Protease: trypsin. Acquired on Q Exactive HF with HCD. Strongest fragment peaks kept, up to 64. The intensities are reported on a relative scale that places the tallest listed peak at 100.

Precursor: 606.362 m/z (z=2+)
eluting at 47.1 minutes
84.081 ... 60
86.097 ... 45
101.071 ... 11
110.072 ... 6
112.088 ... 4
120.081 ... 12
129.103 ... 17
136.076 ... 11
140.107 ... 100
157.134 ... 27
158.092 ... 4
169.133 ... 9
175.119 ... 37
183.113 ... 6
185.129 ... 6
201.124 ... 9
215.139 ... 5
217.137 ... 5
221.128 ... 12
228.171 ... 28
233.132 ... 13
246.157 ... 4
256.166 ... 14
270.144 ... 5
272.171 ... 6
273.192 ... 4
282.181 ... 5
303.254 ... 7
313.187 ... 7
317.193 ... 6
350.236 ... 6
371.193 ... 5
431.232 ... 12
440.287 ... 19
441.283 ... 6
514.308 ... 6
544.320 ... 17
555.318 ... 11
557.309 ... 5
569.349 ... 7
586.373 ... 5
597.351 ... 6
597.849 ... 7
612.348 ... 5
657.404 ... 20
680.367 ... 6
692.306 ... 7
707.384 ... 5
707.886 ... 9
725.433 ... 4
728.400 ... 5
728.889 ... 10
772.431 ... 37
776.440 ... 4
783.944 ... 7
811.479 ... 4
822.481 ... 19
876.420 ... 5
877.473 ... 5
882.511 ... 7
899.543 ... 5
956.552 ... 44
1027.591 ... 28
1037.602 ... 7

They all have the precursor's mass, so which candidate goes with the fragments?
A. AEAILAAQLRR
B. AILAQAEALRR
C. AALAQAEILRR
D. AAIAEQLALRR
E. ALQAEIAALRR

Answer E: ALQAEIAALRR. The counts of b and y ions that match are 2 for A, 5 for B, 4 for C, 4 for D and 8 for E.

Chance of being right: 0.95
Fragment matches: immonium L/I = 86.097, y1 = 175.119, a2 = 157.134, internal IAA = 256.166, immonium Q = 101.071, y5-NH3 = 569.349, precursor-NH3(2+) = 597.849, b3 = 313.187, b10 = 1037.602, y8-NH3 = 882.511, b2 = 185.129, y6(2+) = 350.236, b7-NH3 = 680.367, y9(2+) = 514.308, y5 = 586.373, y8 = 899.543, immonium R-NH3 = 112.088, y7-NH3 = 811.479, y1-NH3 = 158.092